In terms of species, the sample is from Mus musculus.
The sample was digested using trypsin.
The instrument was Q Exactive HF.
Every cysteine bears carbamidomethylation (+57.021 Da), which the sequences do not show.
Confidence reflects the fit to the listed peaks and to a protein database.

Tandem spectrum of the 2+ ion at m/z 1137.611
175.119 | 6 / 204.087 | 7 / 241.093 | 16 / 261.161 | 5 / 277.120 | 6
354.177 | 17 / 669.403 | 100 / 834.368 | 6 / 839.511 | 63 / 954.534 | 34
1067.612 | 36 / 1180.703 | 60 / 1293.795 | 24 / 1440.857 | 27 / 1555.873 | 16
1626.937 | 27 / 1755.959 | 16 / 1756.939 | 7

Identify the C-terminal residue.
Arginine, written R.

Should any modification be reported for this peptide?
Negative.

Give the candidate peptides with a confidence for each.
NGSLFEADFILLDGIPANVIR
Posterior probability: 99%

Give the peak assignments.
175.119 [y1]; 669.403 [y6]; 839.511 [y8]; 954.534 [y9]; 1067.612 [y10]; 1180.703 [y11]; 1293.795 [y12]; 1440.857 [y13]; 1555.873 [y14]; 1626.937 [y15]; 1755.959 [y16]; 834.368 [b8]; 241.093 [b3-H2O]; 354.177 [b4-H2O]; 261.161 [int. LF]; 277.120 [int. FE]